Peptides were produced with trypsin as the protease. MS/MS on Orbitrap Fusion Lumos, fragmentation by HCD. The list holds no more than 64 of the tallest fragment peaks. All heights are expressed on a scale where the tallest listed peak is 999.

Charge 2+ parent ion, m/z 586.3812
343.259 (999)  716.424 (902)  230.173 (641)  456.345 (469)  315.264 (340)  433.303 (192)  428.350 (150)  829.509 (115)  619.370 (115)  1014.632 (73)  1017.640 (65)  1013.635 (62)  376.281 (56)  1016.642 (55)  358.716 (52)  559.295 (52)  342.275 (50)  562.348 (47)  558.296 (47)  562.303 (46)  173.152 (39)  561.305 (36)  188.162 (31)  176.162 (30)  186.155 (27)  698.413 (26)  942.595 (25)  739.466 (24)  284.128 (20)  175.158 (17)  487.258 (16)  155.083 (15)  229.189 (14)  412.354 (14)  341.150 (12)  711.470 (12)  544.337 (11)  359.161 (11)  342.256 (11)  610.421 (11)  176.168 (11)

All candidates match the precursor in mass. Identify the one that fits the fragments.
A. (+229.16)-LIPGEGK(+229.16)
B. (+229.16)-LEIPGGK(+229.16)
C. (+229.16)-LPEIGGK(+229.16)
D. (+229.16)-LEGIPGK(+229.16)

Answer: A ((+229.16)-LIPGEGK(+229.16)).

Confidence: 0.99
Fragment matches: int PG (155.083), tag ion (230.173), int PGE (284.128), a1 (315.264), int PGEG (341.150), b1 (343.259), y5^2+ (358.716), y1 (376.281), a2 (428.350), y2 (433.303), b2 (456.345), y3-H2O (544.337), y3 (562.348), b4 (610.421), y4 (619.370), y5-H2O (698.413), a5 (711.470), y5 (716.424), b5 (739.466), y6 (829.509)